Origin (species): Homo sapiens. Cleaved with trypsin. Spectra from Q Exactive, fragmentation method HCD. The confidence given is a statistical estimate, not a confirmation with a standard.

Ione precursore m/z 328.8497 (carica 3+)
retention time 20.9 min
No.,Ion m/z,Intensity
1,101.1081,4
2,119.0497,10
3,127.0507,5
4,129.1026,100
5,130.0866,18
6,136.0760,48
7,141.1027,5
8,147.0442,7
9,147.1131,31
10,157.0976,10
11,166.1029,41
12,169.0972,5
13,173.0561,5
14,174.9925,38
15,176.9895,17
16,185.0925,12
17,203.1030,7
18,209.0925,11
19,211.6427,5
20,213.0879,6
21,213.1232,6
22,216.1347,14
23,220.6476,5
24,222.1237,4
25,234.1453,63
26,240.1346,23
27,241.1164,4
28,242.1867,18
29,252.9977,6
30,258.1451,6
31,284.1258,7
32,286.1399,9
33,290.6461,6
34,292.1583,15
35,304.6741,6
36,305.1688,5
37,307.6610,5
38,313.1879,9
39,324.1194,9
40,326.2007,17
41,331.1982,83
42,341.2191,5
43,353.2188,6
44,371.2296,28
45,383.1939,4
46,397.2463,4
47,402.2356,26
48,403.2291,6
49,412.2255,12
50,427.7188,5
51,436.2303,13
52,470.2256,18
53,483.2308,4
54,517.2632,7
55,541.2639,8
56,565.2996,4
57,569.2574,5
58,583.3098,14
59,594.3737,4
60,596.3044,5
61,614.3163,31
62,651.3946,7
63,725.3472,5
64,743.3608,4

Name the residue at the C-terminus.
That is lysine (K).

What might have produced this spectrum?
LKEPDAPSK
ID confidence: near certain, 99%

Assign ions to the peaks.
147.1131 [y1+] | 234.1453 [y2+] | 331.1982 [y3+] | 166.1029 [y3++] | 402.2356 [y4+] | 517.2632 [y5+] | 614.3163 [y6+] | 307.6610 [y6++] | 743.3608 [y7+] | 436.2303 [y8++] | 242.1867 [b2+] | 371.2296 [b3+] | 583.3098 [b5+] | 292.1583 [b5++] | 129.1026 [y1-H2O+] | 130.0866 [y1-NH3+] | 216.1347 [y2-H2O+] | 313.1879 [y3-H2O+] | 157.0976 [y3-H2O++] | 596.3044 [y6-H2O+] | 725.3472 [y7-H2O+] | 427.7188 [y8-NH3++] | 353.2188 [b3-H2O+] | 565.2996 [b5-H2O+] | 141.1027 [int. AP-CO] | 169.0972 [int. AP] | 185.0925 [int. PS] | 213.0879 [int. PD] | 240.1346 [int. KE-H2O] | 258.1451 [int. KE] | 284.1258 [int. PDA] | 470.2256 [int. KEPD] | 101.1081 [immonium K]

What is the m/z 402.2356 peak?
The ion at m/z 402.2356 is y4+, corresponding to the last 4 residues (APSK), charge 1+.

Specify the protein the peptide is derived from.
Chromobox protein homolog 2 (CBX2, Q14781), residues 95 to 103.

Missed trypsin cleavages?
Cleavage did not occur after K2; the total is 1.

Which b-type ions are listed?
b2, b3 and b5.